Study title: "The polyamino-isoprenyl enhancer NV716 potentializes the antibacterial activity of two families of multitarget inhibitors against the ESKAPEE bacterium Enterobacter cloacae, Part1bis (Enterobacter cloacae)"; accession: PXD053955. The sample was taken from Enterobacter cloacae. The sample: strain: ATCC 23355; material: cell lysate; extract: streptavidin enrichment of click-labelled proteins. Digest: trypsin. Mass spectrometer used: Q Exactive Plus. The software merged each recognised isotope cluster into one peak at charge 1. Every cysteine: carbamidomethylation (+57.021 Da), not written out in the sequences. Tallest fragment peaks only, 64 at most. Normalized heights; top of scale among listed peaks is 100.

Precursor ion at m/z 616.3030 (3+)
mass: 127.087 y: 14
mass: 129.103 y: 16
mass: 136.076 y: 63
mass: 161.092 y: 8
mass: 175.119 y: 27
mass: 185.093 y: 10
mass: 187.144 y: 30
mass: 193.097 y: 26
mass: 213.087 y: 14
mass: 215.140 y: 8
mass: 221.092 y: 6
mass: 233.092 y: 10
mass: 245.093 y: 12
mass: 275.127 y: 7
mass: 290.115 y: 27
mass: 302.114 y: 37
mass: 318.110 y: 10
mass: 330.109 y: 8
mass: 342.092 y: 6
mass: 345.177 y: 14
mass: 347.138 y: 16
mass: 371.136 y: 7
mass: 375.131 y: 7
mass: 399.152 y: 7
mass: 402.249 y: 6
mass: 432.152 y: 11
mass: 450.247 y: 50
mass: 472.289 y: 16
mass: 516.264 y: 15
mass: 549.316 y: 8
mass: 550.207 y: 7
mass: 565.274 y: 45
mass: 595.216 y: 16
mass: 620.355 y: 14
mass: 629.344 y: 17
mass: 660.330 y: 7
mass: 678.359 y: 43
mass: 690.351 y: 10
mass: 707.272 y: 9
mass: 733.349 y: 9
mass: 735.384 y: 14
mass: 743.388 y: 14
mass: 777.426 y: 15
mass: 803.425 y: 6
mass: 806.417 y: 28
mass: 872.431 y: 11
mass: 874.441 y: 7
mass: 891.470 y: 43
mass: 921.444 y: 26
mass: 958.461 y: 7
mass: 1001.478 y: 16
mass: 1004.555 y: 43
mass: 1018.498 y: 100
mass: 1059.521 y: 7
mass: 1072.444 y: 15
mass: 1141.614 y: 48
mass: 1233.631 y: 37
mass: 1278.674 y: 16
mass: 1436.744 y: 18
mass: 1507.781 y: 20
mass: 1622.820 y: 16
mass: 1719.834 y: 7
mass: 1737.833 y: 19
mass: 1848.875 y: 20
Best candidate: RLDMLNEELEEK[+43.0058]ER
P(correct): 35%
Runners-up: something else (65%)
Observed mass: 1845.887 Da
Peak identities: 175.119: y1+; 733.349: y5+; 516.264: b4+; 629.344: b5+; 743.388: b6+; 872.431: b7+; 1001.478: b8+; 127.087: b2-NH3++